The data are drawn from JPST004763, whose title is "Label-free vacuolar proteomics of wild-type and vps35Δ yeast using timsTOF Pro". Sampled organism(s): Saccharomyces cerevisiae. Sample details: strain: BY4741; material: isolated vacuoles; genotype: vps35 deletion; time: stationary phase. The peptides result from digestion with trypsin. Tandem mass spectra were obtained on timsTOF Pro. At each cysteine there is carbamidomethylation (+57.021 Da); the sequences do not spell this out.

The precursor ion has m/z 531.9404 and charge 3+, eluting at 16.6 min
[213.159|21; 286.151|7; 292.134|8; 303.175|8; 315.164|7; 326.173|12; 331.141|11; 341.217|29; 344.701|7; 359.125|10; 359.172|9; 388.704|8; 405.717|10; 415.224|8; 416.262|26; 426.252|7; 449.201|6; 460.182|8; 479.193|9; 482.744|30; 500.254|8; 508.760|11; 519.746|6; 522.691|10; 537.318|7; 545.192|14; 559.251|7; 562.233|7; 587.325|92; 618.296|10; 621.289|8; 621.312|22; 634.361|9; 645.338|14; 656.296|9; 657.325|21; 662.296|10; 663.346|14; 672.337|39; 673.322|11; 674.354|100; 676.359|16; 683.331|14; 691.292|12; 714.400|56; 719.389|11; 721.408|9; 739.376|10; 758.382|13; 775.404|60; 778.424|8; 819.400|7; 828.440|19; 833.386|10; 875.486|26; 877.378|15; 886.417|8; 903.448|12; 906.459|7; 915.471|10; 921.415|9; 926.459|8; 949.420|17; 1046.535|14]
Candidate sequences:
1. IVQMAEFTSGNLQR: confident
PTMs: none; Formula: C68H112N20O22S; Theoretical neutral mass: 1592.7981 Da; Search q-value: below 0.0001; From protein: Serine/threonine-protein kinase TOR1 (TOR1, P35169); Residues: 1079-1092; Species: Saccharomyces cerevisiae; Neutral mass: 1592.799 Da; Order not shown by the fragments: I1-V2, M4-E6, G10-N11, Q13-R14
Assignments: 303.18 y2+; 416.26 y3+; 587.33 y5+; 674.35 y6+; 775.40 y7+; 213.16 b2+; 341.22 b3+; 672.34 b6+; 819.40 b7+; 286.15 y2-NH3+; 657.33 y6-NH3+; 758.38 y7-NH3+; 618.30 y11-H2O++; 331.14 int. QMA; 359.17 int. VQM; 449.20 int. AEFT; 460.18 int. QMAE; 479.19 int. MAEF